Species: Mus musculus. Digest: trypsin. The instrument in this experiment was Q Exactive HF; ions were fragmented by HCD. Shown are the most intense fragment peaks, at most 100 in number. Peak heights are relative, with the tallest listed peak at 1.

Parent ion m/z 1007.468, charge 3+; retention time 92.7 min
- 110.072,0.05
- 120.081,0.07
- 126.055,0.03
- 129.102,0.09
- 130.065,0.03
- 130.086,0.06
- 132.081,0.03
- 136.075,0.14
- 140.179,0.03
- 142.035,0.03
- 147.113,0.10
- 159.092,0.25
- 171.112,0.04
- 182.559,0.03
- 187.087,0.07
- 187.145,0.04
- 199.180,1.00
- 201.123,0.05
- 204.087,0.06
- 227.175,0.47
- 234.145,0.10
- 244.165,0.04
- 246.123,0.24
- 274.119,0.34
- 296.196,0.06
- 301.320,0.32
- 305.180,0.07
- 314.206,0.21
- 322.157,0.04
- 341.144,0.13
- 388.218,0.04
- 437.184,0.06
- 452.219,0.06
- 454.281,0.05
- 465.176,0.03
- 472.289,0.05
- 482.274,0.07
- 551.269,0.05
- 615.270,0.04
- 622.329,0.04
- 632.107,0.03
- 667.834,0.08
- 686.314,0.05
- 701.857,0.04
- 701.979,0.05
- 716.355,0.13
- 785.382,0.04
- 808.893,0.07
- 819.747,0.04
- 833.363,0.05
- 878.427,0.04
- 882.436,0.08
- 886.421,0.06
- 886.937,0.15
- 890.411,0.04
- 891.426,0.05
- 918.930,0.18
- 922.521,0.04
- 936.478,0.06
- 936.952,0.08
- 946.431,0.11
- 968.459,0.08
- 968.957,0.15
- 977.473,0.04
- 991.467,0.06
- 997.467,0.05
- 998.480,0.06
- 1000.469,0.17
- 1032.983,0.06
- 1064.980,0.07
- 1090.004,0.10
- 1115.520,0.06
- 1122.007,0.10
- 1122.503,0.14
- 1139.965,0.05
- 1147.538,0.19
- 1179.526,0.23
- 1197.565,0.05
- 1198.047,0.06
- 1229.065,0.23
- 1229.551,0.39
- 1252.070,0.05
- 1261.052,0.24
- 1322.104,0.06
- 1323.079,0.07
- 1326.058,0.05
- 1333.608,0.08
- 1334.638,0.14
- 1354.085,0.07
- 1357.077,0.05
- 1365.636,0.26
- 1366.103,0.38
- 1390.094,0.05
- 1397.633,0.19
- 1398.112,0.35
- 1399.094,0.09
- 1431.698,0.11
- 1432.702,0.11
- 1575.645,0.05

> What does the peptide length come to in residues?
25 residues in total.

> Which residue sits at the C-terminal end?
Residue: lysine (K).

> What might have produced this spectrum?
LISWYDNEYGYSNRVVDLM[Oxidation]AYM[Oxidation]ASK
Assignment confidence: confident, 99%
Competing matches: none in contention

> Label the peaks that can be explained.
199.180 -> a2, 227.175 -> b2, 159.092 -> Imm-W, 1261.052 -> y21++, 1179.526 -> y20++, 314.206 -> b3, 1397.633 -> y23++, 918.930 -> y16++, 1000.469 -> y17++, 886.937 -> y16-CH4SO++, 968.957 -> y17-CH4SO++ isotope, 1122.503 -> y19++ isotope, 136.075 -> Imm-Y, 946.431 -> y8, 147.113 -> y1, 1090.004 -> y19-CH4SO++, 234.145 -> y2, 1122.007 -> y19++, 129.102 -> y1-H2O, 968.459 -> y17-CH4SO++, 882.436 -> y8-CH4SO, 482.274 -> b4-H2O, 305.180 -> y3, 808.893 -> y14++, 1354.085 -> y22++, 1064.980 -> y18++, 1032.983 -> y18-CH4SO++, 296.196 -> b3-H2O, 437.184 -> int SWY, 130.086 -> y1-NH3, 991.467 -> y17-H2O++, 452.219 -> y4, 1252.070 -> y21-H2O++, 833.363 -> y7, 686.314 -> y6, 997.467 -> y9-CH4SO, 890.411 -> y15++, 388.218 -> y4-CH4SO, 615.270 -> y5, 465.176 -> int WYD

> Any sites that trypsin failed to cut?
missed=1; after R14.

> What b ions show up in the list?
b2 and b3.

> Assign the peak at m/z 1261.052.
m/z 1261.052 is labelled y21++, which refers to the last 21 residues (YDNEYGYSNRVVDLMAYMASK), charge 2+.

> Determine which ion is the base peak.
The peak at m/z 199.180 belongs to a2, i.e. the first 2 residues (LI), charge 1+, minus CO.